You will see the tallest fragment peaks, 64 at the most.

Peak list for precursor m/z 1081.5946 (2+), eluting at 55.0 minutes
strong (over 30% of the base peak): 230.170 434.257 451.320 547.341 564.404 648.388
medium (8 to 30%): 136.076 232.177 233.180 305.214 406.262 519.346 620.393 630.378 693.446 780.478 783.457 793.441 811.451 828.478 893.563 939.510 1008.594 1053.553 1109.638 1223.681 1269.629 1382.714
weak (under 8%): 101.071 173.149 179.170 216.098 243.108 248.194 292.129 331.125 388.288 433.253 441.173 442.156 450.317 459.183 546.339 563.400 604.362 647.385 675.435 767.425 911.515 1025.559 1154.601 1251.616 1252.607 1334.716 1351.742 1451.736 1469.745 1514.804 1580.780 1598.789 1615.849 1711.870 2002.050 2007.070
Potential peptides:
1. [TMTpro]-ELTYQNTDLSEIK[TMTpro], 99%
Error: -0.8 ppm | Intensity explained: 83% | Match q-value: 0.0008 | Source protein: Leucine-rich repeat flightless-interacting protein 1 (LRRFIP1, Q32MZ4) | Position in protein: 594-606 | Order not fixed by the main ion series: none
Marked peaks: imm(Q) = 101.071; imm(Y) = 136.076; int NT = 216.098; int QN = 243.108; int YQ = 292.129; tag ion = 305.214; int NTD = 331.125; a1 = 406.262; b1 = 434.257; y1 = 451.320; int QNTD = 459.183; a2 = 519.346; b2 = 547.341; y2 = 564.404; a3 = 620.393; b3-18 = 630.378; b3 = 648.388; y3-18 = 675.435; y3 = 693.446; y4 = 780.478; a4 = 783.457; b4-18 = 793.441; b4 = 811.451; y5 = 893.563; a5 = 911.515; b5 = 939.510; y6 = 1008.594; a6 = 1025.559; b6 = 1053.553; y7 = 1109.638; b7 = 1154.601; y8 = 1223.681; b8-18 = 1251.616; b8-17 = 1252.607; b8 = 1269.629; y9-17 = 1334.716; y9 = 1351.742; b9 = 1382.714; b10-18 = 1451.736; b10 = 1469.745; y10 = 1514.804; b11-18 = 1580.780; b11 = 1598.789; y11 = 1615.849; b12 = 1711.870

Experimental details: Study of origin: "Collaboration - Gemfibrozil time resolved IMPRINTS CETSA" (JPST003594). The material is from Homo sapiens. Experimental condition: strain: PC3; fraction: 7. The proteins were cleaved with trypsin. The spectra come from Q Exactive, and fragmentation was by HCD.